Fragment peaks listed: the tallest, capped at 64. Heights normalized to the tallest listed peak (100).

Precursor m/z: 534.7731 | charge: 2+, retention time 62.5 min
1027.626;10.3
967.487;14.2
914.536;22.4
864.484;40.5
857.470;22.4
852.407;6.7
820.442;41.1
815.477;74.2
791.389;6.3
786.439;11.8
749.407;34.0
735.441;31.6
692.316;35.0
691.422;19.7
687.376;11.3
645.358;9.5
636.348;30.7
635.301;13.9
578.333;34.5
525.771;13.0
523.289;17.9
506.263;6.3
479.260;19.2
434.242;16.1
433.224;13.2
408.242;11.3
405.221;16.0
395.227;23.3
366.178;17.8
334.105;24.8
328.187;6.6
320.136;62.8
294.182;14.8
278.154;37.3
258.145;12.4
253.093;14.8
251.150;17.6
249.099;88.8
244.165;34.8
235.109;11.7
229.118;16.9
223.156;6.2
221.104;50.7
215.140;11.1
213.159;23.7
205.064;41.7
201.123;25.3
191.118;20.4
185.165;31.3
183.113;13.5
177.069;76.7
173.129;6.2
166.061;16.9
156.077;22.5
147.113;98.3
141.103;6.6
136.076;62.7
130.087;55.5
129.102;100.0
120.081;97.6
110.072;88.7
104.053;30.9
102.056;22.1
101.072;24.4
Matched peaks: 147.113 -> y1 +K, 278.154 -> y2 +M, 434.242 -> y4 +GV, 749.407 -> y7 +LCV, 820.442 -> y8 +A, 479.260 -> y9^2 +H, 249.099 -> b2 +(pyro)-QH, 320.136 -> b3 +A, 433.224 -> b4 +L, 635.301 -> b6 +CV, 692.316 -> b7 +G, 791.389 -> b8 +V, 129.102 -> y1-18, 130.087 -> y1-17, 221.104 -> a2, 525.771 -> precursor-18^2, 101.072 -> Q immonium, 104.053 -> M immonium, 110.072 -> H immonium
Proposed sequence: (pyro)-QHALCVGVMK (99%)
Chemical formula: C46H77N13O12S2
Order not shown by the fragments: C5-V6
Likely co-fragmented peptide: IHDIVLVGGSTRIPK (3+, m/z 535.66): 244.165 -> y2, 251.150 -> b2, 366.178 -> b3, 578.333 -> b5, 815.477 -> y8, 1027.626 -> y10

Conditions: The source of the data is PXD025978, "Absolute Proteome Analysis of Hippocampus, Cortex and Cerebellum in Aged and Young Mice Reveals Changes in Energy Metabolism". Taxonomy: Mus musculus. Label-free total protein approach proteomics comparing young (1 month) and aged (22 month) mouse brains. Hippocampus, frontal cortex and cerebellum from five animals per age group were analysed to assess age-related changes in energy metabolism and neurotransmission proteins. Sample conditions: strain: C57BL/10J; extract: SDS lysate, MED FASP LysC and trypsin digest. The proteins were cleaved with trypsin. How were the spectra acquired? On Q Exactive HF, using HCD.